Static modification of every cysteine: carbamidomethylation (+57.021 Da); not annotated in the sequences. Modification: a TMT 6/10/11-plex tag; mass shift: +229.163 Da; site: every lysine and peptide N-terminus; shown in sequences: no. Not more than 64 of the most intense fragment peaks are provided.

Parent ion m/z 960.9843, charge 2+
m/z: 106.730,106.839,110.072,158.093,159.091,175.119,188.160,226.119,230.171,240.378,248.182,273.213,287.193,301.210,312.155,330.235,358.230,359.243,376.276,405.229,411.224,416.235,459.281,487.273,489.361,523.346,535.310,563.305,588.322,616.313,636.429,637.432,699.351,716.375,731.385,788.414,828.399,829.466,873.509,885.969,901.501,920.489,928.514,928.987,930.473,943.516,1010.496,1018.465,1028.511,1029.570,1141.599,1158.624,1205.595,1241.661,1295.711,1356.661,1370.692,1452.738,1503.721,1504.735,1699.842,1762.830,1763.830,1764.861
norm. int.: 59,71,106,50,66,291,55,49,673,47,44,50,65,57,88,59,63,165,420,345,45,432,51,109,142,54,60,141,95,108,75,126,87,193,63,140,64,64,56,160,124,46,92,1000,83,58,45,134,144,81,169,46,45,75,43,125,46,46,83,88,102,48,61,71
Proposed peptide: GAEEM(+15.99)ETVIPVDVMR, almost certain, 99%
Modified residues: oxidation on M5 | Molecular formula: C78[13C]4H138N19[15N]O28S2 | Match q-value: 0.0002 | Observed mass: 1919.954 Da
Annotated peaks: 928.987 = parent-64(2+), 230.171 = whole tag, 405.229 = y3, 175.119 = y1, 716.375 = y6, 1141.599 = y10-17, 1028.511 = b8-64, 487.273 = b3, 616.313 = b4, 588.322 = a4, 312.155 = int. PVD, 699.351 = y6-17, 1029.570 = y9, 1241.661 = y11-64, 287.193 = b1, 828.399 = b6-64, 829.466 = y7, 358.230 = b2, 330.235 = a2, 459.281 = a3, 158.093 = y1-17, 1452.738 = b12-64, 1158.624 = y10, 1205.595 = b9, 411.224 = int. PVDV

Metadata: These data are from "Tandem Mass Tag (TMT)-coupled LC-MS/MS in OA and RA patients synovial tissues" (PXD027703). The biological material was derived from Homo sapiens. Conditions of this sample: run type: fraction series; material: synovial tissue; mixed groups: rheumatoid arthritis pools and osteoarthritis pools; extract: high pH reversed-phase peptide fraction. The proteins underwent trypsin digestion. Precursors were fragmented using HCD; instrument: Q Exactive.